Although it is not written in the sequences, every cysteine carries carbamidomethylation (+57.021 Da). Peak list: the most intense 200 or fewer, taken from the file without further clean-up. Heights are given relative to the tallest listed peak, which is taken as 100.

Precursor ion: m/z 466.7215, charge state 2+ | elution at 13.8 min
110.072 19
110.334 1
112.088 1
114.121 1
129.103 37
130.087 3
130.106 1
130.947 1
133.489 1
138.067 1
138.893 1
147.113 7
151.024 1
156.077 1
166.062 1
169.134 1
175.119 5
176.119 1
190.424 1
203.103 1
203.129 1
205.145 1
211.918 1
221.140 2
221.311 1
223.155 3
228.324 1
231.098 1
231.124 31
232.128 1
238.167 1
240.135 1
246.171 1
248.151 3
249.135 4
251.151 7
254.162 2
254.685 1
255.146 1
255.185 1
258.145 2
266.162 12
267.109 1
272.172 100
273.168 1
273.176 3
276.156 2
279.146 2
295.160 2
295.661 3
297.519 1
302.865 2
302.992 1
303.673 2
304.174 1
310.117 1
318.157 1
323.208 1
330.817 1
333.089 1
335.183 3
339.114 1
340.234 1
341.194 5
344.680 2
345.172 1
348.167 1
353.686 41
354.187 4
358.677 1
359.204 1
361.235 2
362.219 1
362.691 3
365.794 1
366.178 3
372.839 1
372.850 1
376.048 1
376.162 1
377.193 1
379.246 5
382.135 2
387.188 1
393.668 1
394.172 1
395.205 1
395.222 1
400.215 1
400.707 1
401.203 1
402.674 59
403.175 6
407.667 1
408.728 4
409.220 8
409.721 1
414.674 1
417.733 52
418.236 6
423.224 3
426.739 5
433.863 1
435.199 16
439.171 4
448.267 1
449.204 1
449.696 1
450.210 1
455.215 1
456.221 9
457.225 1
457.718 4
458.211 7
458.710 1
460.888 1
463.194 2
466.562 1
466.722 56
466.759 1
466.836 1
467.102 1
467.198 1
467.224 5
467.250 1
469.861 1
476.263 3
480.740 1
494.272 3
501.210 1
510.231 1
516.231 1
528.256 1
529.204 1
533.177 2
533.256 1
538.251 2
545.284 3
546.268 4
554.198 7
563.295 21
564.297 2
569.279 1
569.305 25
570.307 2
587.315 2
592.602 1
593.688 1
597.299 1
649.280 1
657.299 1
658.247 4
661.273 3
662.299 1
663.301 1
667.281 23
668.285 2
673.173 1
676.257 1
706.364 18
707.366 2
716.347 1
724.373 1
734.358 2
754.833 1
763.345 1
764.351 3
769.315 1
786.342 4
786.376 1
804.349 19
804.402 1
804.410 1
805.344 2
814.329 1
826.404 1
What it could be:
1. KHLDS[+79.9663]PR: confident, 99%
Matched intensity: 69%; Cleavages seen: 6 of 6; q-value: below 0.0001; Order not fixed by the main ion series: none
Peak labels:
175.12: y1
272.17: y2
439.17: y3
554.20: y4
667.28: y5
804.35: y6
402.67: y6 2+
266.16: b2
379.25: b3
494.27: b4
661.27: b5
254.16: y2-H2O
255.15: y2-NH3
341.19: y3-H3PO4
456.22: y4-H3PO4
569.31: y5-H3PO4
706.36: y6-H3PO4
353.69: y6-H3PO4 2+
393.67: y6-H2O 2+
248.15: b2-H2O
249.14: b2-NH3
361.24: b3-H2O
362.22: b3-NH3
476.26: b4-H2O
563.30: b5-H3PO4
238.17: a2
417.73: prec-H3PO4 2+
457.72: prec-H2O 2+
458.21: prec-NH3 2+
466.72: prec 2+
223.16: internal HL-CO
251.15: internal HL
366.18: internal HLD
533.18: internal HLDS[+79.9663]
110.07: imm(H)
112.09: imm(R-NH3)
273.18: y2 M+1
354.19: y6-H3PO4 2+ M+1
394.17: y6-H2O 2+ M+1
403.18: y6 2+ M+1
418.24: prec-H3PO4 2+ M+1
457.23: y4-H3PO4 M+1
458.71: prec-NH3 2+ M+1
564.30: b5-H3PO4 M+1
570.31: y5-H3PO4 M+1
668.29: y5 M+1
707.37: y6-H3PO4 M+1

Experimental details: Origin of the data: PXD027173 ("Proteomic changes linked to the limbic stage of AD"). Sample source (organism): Homo sapiens. Sample conditions: material: brain tissue, entorhinal cortex; clinical group: Alzheimer's disease (Braak stage III-IV); extract: Fe(III)-IMAC phosphopeptide enrichment. Peptides were generated by digestion with trypsin. Which instrument and fragmentation? Q Exactive HF and HCD.